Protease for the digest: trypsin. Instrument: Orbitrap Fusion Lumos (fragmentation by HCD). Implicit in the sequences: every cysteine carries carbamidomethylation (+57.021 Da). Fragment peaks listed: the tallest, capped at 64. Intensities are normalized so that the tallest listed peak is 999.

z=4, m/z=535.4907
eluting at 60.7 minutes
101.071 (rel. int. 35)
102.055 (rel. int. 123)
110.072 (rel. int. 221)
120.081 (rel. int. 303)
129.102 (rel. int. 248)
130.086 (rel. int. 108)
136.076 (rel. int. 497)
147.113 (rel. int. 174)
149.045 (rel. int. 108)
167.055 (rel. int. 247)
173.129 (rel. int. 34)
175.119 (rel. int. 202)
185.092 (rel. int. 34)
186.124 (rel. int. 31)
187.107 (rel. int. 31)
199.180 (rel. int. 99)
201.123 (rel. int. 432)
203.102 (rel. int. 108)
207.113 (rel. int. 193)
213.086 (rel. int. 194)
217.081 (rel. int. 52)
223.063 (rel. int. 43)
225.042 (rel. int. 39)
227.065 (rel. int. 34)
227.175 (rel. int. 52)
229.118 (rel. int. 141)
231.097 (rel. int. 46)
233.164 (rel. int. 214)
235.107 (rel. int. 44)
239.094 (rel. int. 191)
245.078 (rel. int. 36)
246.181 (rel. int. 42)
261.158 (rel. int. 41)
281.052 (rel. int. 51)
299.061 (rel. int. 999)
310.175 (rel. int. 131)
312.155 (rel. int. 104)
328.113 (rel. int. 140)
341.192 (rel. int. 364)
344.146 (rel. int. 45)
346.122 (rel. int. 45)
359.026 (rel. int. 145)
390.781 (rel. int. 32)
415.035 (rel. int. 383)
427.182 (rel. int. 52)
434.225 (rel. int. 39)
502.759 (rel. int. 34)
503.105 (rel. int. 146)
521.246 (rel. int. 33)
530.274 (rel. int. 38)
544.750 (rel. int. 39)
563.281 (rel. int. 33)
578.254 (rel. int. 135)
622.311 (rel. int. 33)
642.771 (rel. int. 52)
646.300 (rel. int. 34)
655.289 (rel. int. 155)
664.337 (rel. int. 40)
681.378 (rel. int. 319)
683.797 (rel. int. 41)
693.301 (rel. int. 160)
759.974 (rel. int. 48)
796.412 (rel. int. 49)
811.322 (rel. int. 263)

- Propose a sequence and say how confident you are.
  DLDPDVVTEDEDDPGSHKR
Est. probability: 99%

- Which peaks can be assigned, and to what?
  y1 = 175.119; y6 = 681.378; y6++ = 341.192; y7 = 796.412; y10++ = 578.254; y11++ = 642.771; y12++ = 693.301; b2 = 229.118; b3 = 344.146; b6 = 655.289; a2 = 201.123; PDV internal = 312.155; DPD internal = 328.113; TED internal = 346.122; DPDV internal = 427.182; immonium E = 102.055; immonium H = 110.072

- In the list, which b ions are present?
  b2, b3 and b6.

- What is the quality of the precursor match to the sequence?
  With a calculated m/z of 535.4923, the error comes to -2.9 ppm.